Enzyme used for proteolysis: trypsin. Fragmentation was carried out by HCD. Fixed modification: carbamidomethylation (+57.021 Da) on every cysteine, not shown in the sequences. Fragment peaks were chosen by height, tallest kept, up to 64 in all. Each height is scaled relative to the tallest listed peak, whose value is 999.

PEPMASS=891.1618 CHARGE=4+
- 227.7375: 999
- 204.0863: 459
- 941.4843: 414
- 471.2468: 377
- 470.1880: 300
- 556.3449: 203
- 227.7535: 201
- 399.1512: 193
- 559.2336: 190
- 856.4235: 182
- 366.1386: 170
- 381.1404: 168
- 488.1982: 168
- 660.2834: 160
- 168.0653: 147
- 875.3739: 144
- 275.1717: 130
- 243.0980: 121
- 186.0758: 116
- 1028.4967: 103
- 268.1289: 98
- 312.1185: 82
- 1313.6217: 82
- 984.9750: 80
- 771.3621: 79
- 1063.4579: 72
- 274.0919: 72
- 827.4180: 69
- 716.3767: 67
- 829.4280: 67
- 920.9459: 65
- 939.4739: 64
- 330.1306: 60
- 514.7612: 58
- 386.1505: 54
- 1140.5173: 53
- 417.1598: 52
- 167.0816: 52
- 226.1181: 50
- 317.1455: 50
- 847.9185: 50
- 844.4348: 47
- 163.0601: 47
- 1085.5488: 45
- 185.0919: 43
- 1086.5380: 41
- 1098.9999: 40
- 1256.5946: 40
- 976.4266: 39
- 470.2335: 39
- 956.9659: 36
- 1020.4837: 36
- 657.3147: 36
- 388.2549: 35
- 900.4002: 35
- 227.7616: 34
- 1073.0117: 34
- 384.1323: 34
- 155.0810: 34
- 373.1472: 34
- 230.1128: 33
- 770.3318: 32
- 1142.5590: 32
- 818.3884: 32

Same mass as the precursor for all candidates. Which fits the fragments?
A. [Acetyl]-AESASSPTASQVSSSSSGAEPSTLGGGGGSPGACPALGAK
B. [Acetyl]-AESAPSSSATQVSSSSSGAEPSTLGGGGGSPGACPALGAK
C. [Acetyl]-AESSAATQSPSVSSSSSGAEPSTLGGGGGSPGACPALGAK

Select C ([Acetyl]-AESSAATQSPSVSSSSSGAEPSTLGGGGGSPGACPALGAK). The b and y ion matches total 20 for A, 19 for B and 24 for C.

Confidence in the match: 99%
Ion assignments:
y10+: 941.48
y10++: 471.25
b5-H2O+: 470.19
y6+: 556.34
b4-H2O+: 399.15
b6+: 559.23
y20++: 856.42
b5+: 488.20
b7+: 660.28
b9+: 875.37
y3+: 275.17
b2+: 243.10
y24++: 1028.50
b3-H2O+: 312.12
y16+: 1313.62
y23++: 984.98
y9-NH3+: 827.42
y7+: 716.38
y21++: 920.95
b3+: 330.13
y11++: 514.76
internal PGAC: 386.15
b12-H2O+: 1140.52
b4+: 417.16
internal SP-H2O: 167.08
internal PGA: 226.12
internal TQS: 317.15
y20-NH3++: 847.92
y9+: 844.43
y12+: 1085.55
internal SP: 185.09
y15+: 1256.59
y16++: 657.31
y4+: 388.25
internal PG: 155.08
internal TQ: 230.11
b8-H2O+: 770.33
y13+: 1142.56